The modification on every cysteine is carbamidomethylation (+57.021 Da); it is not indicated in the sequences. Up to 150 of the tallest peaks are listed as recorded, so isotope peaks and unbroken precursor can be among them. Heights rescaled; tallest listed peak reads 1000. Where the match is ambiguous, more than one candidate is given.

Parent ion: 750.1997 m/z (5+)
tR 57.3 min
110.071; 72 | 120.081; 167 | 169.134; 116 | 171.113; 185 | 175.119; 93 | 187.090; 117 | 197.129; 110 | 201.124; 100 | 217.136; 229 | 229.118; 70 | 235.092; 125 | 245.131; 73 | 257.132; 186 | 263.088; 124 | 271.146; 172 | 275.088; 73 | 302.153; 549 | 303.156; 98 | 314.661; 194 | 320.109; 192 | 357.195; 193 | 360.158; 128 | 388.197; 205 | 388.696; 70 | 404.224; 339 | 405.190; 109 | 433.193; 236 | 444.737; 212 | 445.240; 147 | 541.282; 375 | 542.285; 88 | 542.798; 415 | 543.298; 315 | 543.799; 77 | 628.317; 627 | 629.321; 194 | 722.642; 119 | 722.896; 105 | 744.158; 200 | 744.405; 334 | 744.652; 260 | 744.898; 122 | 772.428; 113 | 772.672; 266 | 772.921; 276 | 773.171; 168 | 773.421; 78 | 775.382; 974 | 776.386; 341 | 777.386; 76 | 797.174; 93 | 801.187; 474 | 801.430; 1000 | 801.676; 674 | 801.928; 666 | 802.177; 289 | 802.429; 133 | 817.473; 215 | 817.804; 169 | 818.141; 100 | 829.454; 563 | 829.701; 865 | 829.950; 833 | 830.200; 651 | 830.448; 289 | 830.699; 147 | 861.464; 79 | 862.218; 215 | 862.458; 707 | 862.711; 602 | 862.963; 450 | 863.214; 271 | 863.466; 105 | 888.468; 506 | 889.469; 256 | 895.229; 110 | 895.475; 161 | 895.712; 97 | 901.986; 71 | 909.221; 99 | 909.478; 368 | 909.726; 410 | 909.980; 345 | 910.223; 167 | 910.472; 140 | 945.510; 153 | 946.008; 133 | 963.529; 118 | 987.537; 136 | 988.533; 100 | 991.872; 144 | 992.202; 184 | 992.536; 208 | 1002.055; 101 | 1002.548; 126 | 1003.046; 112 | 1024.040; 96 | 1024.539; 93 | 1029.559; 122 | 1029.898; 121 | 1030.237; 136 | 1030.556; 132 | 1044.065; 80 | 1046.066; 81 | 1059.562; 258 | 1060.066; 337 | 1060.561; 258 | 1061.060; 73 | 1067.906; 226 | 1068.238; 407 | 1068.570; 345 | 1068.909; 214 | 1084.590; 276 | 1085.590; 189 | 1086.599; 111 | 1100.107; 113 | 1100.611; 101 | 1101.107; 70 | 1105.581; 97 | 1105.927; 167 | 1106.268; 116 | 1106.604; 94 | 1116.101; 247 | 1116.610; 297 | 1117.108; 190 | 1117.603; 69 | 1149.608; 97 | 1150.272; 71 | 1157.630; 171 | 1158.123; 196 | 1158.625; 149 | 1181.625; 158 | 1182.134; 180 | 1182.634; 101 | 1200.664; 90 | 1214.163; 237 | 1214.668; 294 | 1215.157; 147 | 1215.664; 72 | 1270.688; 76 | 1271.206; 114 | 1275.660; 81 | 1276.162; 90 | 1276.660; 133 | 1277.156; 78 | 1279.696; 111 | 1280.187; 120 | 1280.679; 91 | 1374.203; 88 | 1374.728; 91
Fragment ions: 175.119 y1, 404.224 y4, 541.282 y5, 271.146 y5++, 628.317 y6, 314.661 y6++, 775.382 y7, 388.197 y7++, 888.468 y8, 444.737 y8++, 987.537 y9, 1084.590 y10, 542.798 y10++, 817.473 y22+++, 991.872 y27+++, 1029.559 y28+++, 1067.906 y29+++, 171.113 b2, 302.153 b3, 433.193 b4, 320.109 int. GMM, 360.158 int. MID, 110.071 immonium H, 120.081 immonium F, 303.156 b3 iso1, 388.696 y7++ iso1, 445.240 y8++ iso1, 542.285 y5 iso1, 543.298 y10++ iso1, 543.799 y10++ iso2, 629.321 y6 iso1, 776.386 y7 iso1, 777.386 y7 iso2, 817.804 y22+++ iso1, 818.141 y22+++ iso2, 889.469 y8 iso1, 988.533 y9 iso1, 992.202 y27+++ iso1, 992.536 y27+++ iso2, 1029.898 y28+++ iso1, 1030.237 y28+++ iso2, 1068.238 y29+++ iso1, 1068.570 y29+++ iso2, 1068.909 y29+++ iso3, 1085.590 y10 iso1, 1086.599 y10 iso2
Possible identities:
1. LGMMIDLSYASDTLIRRVLEVSQAPVIFSHSAAR | 0.99
Calculated mass: 3745.9648 Da | Species: Homo sapiens | Residues whose order the peaks leave open: L1-G2, S8-D12, T13-A24, S31-A33

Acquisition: Source organism: Homo sapiens. The protease here was trypsin. The fragments were produced by HCD.